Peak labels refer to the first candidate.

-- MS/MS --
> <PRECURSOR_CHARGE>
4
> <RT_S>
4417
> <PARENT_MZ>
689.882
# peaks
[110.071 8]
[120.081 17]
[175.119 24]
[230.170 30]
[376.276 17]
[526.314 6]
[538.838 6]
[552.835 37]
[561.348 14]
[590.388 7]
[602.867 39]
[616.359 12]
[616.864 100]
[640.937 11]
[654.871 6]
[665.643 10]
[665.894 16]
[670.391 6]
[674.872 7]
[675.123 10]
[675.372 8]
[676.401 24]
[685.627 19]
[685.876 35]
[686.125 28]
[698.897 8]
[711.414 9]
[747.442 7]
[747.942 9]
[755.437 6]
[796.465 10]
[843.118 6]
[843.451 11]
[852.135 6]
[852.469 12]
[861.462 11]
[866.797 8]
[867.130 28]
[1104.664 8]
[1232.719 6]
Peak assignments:
y1 +R 175.119
b5++ 526.314
b7++ +AW 654.871
b8++ +L 711.414
b10++ +LG 796.465
b18+++ 861.462
parent-NH3++++ 685.627
Imm-H 110.071
tag ion 230.170
parent-NH3++++ isotope 685.876
parent-NH3++++ 2nd isotope 686.125
Ranked matches: {"[+229.1629]-TAEYK[+229.1629]AWLLGLLRQHGC[+45.9877]HR": "probable, 90%"}
Modified residues: a TMT 6/10/11-plex tag on the N-terminus, a TMT 6/10/11-plex tag on K5 and methylthio (MMTS) blocking on C17 | Formula: C118[13C]8H200N34[15N]2O29S2 | Matched intensity: 29% | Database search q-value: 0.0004 | Neutral mass: 2755.499 Da | Order not fixed by the main ion series: T1-K5, A6-W7, L9-G10, L11-H18

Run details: The sample analysed here came from Mus musculus. Conditions of this sample: strain: C57BL/6J; material: quadriceps muscle; extract: TiO2 phosphopeptide enrichment (acetyl-lysine flow-through); sex: male; mixed groups: young, aged, aged + Corylin, pooled reference. Digestion protease: trypsin. The mass spectrometer used for acquisition was Orbitrap Fusion Lumos.